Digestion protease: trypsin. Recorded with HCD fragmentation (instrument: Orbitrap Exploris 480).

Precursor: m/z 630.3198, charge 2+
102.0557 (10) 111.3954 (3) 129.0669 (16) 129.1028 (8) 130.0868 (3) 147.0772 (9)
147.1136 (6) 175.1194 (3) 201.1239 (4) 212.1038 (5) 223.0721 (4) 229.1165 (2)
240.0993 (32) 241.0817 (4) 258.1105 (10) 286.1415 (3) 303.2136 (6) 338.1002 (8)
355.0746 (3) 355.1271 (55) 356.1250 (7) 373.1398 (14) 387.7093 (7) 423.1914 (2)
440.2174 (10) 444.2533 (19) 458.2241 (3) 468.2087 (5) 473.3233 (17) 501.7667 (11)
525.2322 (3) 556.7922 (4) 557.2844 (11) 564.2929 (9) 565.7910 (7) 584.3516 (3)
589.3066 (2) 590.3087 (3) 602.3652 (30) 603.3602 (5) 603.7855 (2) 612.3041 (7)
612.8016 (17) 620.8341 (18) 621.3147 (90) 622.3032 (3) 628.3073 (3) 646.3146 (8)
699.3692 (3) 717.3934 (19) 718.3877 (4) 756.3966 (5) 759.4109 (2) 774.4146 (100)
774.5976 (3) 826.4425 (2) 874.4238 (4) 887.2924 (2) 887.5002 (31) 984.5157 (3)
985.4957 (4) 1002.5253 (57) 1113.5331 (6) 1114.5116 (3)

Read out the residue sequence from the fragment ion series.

Charge 2+ and m/z 630.3198 put the neutral mass of the precursor at 1258.625 Da.

y series from the C-terminal end, starting value H2O + H+ (19.018):
y1 147.1136: +128.0958 = K
y2 303.2136: +156.1000 = R
y4 473.3233: +170.1097 = a gap consistent with A + V, or G + L/I
y5 602.3652: +129.0419 = E
y6 717.3934: +115.0282 = D
y7 774.4146: +57.0212 = G
y8 887.5002: +113.0856 = L/I
y9 1002.5253: +115.0251 = D
Delta mass, final y ion to intact peptide (MH+): 257.11 = a gap consistent with A + W, or E + Q

b ions: N-terminus first, starting mass one proton (1.007):
b2 258.1105: +257.1032 = a gap consistent with A + W, or E + Q
b3 373.1398: +115.0293 = D
b ion 1113.5331: +740.3933 = an open gap
MH+ minus water minus the last b ion: 128.09 = K

Putting the steps together: {257.1032}DLGDE{170.1097}RK. This is not a full sequence. Each L may be isoleucine.

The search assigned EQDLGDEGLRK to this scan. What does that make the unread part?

257.1032 Da is EQ, whose residues add up to 257.101.
170.1097 Da is GL, whose residues add up to 170.106.
The peptide's calculated mass is 1258.615 Da.

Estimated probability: 99%
Assigned peaks:
* 147.1136 = y1
* 303.2136 = y2
* 473.3233 = y4
* 602.3652 = y5
* 717.3934 = y6
* 774.4146 = y7
* 387.7093 = y7++
* 887.5002 = y8
* 444.2533 = y8++
* 1002.5253 = y9
* 501.7667 = y9++
* 565.7910 = y10++
* 258.1105 = b2
* 373.1398 = b3
* 1113.5331 = b10
* 129.1028 = y1-H2O
* 130.0868 = y1-NH3
* 584.3516 = y5-H2O
* 756.3966 = y7-H2O
* 984.5157 = y9-H2O
* 985.4957 = y9-NH3
* 556.7922 = y10-H2O++
* 557.2844 = y10-NH3++
* 240.0993 = b2-H2O
* 241.0817 = b2-NH3
* 355.1271 = b3-H2O
* 468.2087 = b4-H2O
* 525.2322 = b5-H2O
* 102.0557 = a1
* 621.3147 = precursor-H2O++
* 286.1415 = internal DLG